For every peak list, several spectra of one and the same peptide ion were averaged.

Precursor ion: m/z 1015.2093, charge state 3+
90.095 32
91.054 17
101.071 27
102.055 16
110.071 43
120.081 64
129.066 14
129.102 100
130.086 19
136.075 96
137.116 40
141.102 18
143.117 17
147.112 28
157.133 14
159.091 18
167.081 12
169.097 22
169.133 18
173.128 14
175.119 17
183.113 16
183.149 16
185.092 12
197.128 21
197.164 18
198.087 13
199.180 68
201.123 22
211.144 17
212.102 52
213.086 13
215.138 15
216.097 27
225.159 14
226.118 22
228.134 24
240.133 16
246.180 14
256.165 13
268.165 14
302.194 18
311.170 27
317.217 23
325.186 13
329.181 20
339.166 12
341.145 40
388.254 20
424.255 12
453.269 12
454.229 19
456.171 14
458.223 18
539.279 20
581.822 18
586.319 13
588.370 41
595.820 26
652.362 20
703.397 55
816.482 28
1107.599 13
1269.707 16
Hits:
- KLQQYREMLIADGIDPNELLN[Deamidated]SLAAVK - 90%
Chemical formula: C134H223N35O43S; Monoisotopic mass: 3042.6060 Da; From protein: DNA-binding protein H-NS (hns, P0ACF8); Residues: 57-83; Protein's organism: Escherichia coli
Peak annotations: y1 (147.112), y2 (246.180), y3 (317.217), y4 (388.254), y6 (588.370), y7 (703.397), y8 (816.482), y12 (1269.707), b8++ (539.279), b9++ (595.820), b10++ (652.362), y1-H2O (129.102), y1-NH3 (130.086), b2-NH3 (225.159), int(LAA) (256.165), int(PNE) (341.145), int(PNEL) (454.229), int(DPNE) (456.171), imm Q (101.071), imm E (102.055), imm Y (136.075)

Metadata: Derived from Escherichia coli. For these spectra the fragmentation method was HCD.